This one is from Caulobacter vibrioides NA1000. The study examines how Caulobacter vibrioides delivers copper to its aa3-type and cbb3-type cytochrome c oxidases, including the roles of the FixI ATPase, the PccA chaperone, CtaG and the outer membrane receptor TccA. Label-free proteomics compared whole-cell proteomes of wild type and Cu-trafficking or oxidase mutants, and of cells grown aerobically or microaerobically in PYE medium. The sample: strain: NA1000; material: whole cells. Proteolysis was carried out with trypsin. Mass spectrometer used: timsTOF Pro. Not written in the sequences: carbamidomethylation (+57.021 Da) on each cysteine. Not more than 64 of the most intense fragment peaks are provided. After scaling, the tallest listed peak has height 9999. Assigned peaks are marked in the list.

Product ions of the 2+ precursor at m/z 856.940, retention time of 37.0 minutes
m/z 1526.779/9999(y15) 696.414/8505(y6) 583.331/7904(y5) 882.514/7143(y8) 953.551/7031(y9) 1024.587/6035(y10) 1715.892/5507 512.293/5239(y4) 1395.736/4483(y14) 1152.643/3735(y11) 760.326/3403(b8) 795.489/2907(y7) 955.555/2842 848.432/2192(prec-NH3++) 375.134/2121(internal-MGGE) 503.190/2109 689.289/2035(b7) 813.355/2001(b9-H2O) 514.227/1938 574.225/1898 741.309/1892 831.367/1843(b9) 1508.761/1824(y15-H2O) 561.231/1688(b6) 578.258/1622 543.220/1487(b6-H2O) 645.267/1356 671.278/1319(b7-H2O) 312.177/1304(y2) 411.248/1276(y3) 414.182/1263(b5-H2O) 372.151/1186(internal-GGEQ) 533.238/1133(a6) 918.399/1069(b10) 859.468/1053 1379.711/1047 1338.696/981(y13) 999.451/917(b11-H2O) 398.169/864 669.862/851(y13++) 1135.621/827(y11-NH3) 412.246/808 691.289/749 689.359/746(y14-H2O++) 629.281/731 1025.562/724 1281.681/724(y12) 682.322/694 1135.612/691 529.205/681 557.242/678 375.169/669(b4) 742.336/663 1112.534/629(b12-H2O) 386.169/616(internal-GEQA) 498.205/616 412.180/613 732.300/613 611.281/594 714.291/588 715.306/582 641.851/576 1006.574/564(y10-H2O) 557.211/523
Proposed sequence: SVMGGEQAASVLATVHR
Probability: 0.99
PTMs: none
Formula: C71H121N23O24S
Calculated mass: 1711.8676 Da
Explained intensity: 75%
Bonds covered: 14 of 16
From protein: Methylcrotonyl-CoA carboxylase carboxyl transferase subunit (CCNA_02252, A0A0H3CBL1)
Protein positions: 443-459
Protein's organism: Caulobacter vibrioides
Observed mass: 1711.865 Da
Cleavage: one end was not made by the enzyme